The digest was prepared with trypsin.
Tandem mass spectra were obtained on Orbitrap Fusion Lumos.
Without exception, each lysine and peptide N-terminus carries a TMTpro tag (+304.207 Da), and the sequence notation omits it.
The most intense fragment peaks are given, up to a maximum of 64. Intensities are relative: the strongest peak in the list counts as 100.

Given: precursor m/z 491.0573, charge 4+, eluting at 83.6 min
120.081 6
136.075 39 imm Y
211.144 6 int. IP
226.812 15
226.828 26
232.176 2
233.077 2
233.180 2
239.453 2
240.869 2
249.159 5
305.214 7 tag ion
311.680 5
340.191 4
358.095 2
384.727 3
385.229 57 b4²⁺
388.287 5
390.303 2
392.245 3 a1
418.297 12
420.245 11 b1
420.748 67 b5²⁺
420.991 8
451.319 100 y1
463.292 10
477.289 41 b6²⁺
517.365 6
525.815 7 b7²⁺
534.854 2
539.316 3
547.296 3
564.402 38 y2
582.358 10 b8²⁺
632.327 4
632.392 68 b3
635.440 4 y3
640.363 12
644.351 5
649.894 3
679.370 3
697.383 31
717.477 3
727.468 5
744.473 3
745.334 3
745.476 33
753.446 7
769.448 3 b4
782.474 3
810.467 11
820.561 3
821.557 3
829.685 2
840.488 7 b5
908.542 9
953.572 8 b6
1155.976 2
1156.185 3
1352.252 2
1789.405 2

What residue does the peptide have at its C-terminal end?
Lysine, K.

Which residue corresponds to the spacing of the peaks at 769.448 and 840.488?
The difference is 71.040, which corresponds to alanine (A), residue mass 71.037.

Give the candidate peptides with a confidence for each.
DLVHAIPLYAIK, very high

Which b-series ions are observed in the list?
b1, b3, b4, b5, b6, b7 and b8.